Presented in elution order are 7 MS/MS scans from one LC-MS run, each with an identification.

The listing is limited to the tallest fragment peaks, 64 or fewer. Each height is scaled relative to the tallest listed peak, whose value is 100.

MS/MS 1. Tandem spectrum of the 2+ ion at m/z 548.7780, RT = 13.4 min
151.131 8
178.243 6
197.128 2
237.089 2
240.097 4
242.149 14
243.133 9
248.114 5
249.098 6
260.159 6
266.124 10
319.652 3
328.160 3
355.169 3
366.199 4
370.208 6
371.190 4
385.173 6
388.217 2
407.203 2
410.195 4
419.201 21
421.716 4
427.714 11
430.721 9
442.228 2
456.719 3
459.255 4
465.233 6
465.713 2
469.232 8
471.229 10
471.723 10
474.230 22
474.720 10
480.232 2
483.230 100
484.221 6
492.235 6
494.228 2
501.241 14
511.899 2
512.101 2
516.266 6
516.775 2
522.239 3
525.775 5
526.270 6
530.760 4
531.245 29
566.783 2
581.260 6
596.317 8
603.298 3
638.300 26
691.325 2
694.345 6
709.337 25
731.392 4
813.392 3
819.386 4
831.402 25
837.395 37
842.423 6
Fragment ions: 260.159 [y2]; 388.217 [y3]; 459.255 [y4]; 596.317 [y5]; 501.241 [b4]; 638.300 [b5]; 319.652 [b5++]; 709.337 [b6]; 355.169 [b6++]; 837.395 [b7]; 419.201 [b7++]; 483.230 [b8++]; 242.149 [y2-H2O]; 243.133 [y2-NH3]; 370.208 [y3-H2O]; 371.190 [y3-NH3]; 442.228 [y4-NH3]; 691.325 [b6-H2O]; 819.386 [b7-H2O]; 410.195 [b7-H2O++]; 474.720 [b8-NH3++]; 328.160 [internal AQQ]
Ranking:
#1 TRQDHAQQL [0.99]
Theoretical neutral mass: 1095.5421 Da | Residues the ladder does not order: T1-D4
Likely also present: HQHLSKESM/2 at m/z 548.76, with 237.089 [y2]; 266.124 [b2]; 494.228 [y4]; 516.266 [b4]; 581.260 [y5]; 603.298 [b5]; 694.345 [y6]; 731.392 [b6]; 831.402 [y7]

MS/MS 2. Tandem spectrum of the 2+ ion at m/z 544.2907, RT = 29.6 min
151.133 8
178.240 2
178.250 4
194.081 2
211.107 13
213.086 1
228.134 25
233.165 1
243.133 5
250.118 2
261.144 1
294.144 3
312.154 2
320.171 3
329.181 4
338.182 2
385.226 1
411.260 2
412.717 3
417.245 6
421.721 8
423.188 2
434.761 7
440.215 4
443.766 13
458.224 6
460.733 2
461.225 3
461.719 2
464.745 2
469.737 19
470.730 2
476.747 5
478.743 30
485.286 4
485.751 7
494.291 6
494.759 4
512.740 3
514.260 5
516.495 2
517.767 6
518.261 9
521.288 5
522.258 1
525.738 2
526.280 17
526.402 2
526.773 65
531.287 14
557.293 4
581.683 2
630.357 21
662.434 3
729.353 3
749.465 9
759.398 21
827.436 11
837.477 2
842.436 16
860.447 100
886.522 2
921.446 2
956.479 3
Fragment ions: 261.144 [y2]; 417.245 [y3]; 531.287 [y4]; 630.357 [y5]; 759.398 [y6]; 860.447 [y7]; 494.759 [y8++]; 228.134 [b2]; 329.181 [b3]; 458.224 [b4]; 557.293 [b5]; 827.436 [b7]; 956.479 [b8]; 478.743 [b8++]; 243.133 [y2-H2O]; 514.260 [y4-NH3]; 842.436 [y7-H2O]; 421.721 [y7-H2O++]; 485.751 [y8-H2O++]; 211.107 [b2-NH3]; 312.154 [b3-NH3]; 440.215 [b4-H2O]; 469.737 [b8-H2O++]
Ranking:
#1 VQTEVNREL [0.99]
Theoretical neutral mass: 1086.5669 Da | Residues the ladder does not order: none

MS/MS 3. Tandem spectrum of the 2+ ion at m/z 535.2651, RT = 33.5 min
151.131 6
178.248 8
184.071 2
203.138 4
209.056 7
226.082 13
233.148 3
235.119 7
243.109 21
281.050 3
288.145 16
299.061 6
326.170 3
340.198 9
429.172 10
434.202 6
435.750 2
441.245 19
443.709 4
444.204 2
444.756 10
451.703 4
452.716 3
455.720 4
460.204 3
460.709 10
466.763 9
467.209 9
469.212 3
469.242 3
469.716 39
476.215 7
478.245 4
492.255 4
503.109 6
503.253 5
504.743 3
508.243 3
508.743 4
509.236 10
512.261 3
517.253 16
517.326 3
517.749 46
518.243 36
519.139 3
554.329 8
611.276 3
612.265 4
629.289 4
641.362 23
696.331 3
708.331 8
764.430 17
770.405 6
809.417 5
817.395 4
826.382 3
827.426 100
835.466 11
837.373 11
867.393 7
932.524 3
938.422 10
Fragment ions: 203.138 [y2]; 340.198 [y3]; 441.245 [y4]; 554.329 [y5]; 641.362 [y6]; 770.405 [y7]; 827.426 [y8]; 478.245 [y9++]; 243.109 [b2]; 429.172 [b4]; 629.289 [b6]; 867.393 [b8]; 434.202 [b8++]; 469.716 [b9++]; 809.417 [y8-H2O]; 469.242 [y9-H2O++]; 226.082 [b2-NH3]; 611.276 [b6-H2O]; 612.265 [b6-NH3]
Ranking:
#1 NQGESITHAL [0.99]
Theoretical neutral mass: 1068.5200 Da | Residues the ladder does not order: none

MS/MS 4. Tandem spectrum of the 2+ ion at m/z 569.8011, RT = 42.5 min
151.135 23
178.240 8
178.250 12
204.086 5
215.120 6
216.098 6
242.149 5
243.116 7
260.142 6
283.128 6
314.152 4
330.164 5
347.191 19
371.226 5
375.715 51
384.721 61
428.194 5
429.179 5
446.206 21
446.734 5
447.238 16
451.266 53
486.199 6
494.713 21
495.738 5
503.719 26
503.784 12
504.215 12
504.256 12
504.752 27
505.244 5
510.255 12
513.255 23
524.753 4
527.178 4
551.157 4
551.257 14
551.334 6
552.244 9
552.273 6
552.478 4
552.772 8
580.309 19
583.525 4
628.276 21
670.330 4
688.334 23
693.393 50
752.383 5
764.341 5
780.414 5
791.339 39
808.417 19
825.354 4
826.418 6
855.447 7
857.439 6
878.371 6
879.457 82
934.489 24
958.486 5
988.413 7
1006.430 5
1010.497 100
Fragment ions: 451.266 [y3]; 580.309 [y4]; 693.393 [y5]; 808.417 [y6]; 879.457 [y7]; 1010.497 [y8]; 260.142 [b2]; 446.206 [b4]; 688.334 [b6]; 504.256 [b8++]; 243.116 [b2-NH3]; 314.152 [b3-NH3]; 428.194 [b4-H2O]; 429.179 [b4-NH3]; 495.738 [b8-NH3++]
Ranking:
#1 KMADIEYRL [0.99]
Theoretical neutral mass: 1137.5852 Da | Residues the ladder does not order: Y7-R8
Likely also present: THM(ox)ELYSQL/2 at m/z 569.27, with 347.191 [y3]; 510.255 [y4]; 628.276 [b5]; 752.383 [y6]; 791.339 [b6]; 878.371 [b7]; 1006.430 [b8]

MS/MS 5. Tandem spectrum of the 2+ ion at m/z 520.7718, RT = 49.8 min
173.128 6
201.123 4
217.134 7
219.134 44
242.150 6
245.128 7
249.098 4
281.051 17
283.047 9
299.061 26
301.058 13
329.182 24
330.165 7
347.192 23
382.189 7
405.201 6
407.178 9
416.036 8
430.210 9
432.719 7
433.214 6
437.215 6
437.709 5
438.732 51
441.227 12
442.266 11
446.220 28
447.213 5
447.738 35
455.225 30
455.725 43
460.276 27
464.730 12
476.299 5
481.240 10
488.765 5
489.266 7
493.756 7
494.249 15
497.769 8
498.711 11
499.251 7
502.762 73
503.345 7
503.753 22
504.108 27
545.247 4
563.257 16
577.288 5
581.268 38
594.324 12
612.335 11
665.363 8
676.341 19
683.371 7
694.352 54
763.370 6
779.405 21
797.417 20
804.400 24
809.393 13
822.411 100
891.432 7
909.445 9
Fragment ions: 219.134 [y2]; 347.192 [y3]; 460.276 [y4]; 581.268 [b5]; 694.352 [b6]; 822.411 [b7]; 909.445 [b8]; 455.225 [b8++]; 201.123 [y2-H2O]; 329.182 [y3-H2O]; 330.165 [y3-NH3]; 442.266 [y4-H2O]; 447.738 [y8-NH3++]; 249.098 [b2-H2O]; 563.257 [b5-H2O]; 676.341 [b6-H2O]; 804.400 [b7-H2O]; 891.432 [b8-H2O]; 446.220 [b8-H2O++]; 242.150 [internal LQ]
Ranking:
#1 EHNSILQSL [0.99]
Theoretical neutral mass: 1039.5298 Da | Residues the ladder does not order: E1-I5
Likely also present: FPNAIEHTL/2 at m/z 521.27, with 245.128 [b2]; 430.210 [b4]; 499.251 [y4]; 612.335 [y5]; 683.371 [y6]; 797.417 [y7]; 809.393 [b7]

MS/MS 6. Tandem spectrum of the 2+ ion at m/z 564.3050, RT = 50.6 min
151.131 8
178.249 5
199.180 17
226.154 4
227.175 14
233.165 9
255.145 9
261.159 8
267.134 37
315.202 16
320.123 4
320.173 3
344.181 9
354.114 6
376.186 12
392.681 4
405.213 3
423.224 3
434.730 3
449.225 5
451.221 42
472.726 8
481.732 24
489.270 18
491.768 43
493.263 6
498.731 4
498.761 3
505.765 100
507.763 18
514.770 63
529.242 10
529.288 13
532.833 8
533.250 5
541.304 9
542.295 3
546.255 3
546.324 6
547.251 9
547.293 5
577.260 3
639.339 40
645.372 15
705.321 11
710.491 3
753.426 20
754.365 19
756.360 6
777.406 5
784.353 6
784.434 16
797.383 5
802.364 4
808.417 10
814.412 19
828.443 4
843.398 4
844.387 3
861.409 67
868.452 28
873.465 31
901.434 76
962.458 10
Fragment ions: 255.145 [y2]; 639.339 [y5]; 320.173 [y5++]; 754.365 [y6]; 901.434 [y7]; 451.221 [y7++]; 507.763 [y8++]; 227.175 [b2]; 489.270 [b4]; 645.372 [b5]; 873.465 [b7]; 505.765 [b8++]; 498.761 [y8-H2O++]; 199.180 [a2]
Ranking:
#1 LLFDRPMHV [0.99]
Theoretical neutral mass: 1126.5957 Da | Residues the ladder does not order: P6-M7
Likely also present: FLDPNNIPKA/2 at m/z 564.81, with 261.159 [b2]; 315.202 [y3]; 376.186 [b3]; 753.426 [y7]; 814.412 [b7]; 868.452 [y8]

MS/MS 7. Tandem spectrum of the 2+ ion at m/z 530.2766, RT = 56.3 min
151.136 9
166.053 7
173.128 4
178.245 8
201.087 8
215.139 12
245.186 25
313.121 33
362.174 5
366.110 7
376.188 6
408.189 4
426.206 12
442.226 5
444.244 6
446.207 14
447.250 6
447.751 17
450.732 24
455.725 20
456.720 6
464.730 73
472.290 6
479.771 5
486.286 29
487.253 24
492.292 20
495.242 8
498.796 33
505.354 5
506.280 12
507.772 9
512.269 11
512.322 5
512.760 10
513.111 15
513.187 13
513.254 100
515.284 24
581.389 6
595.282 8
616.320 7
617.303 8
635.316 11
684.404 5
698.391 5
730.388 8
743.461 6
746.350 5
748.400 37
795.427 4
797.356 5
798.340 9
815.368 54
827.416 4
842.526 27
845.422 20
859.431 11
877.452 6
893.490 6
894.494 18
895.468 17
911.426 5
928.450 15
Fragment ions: 245.186 [y2]; 595.282 [b5]; 815.368 [b7]; 408.189 [b7++]; 928.450 [b8]; 464.730 [b8++]; 797.356 [b7-H2O]; 798.340 [b7-NH3]; 911.426 [b8-NH3]; 455.725 [b8-H2O++]
Ranking:
#1 QHDTIGYLL [0.90]
Theoretical neutral mass: 1058.5397 Da | Residues the ladder does not order: Q1-I5, G6-Y7

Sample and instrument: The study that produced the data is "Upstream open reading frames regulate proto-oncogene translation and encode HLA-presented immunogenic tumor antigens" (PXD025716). The biological source of the sample is Homo sapiens. These peptides were analyzed without prior protease digestion. Fragmentation | CID.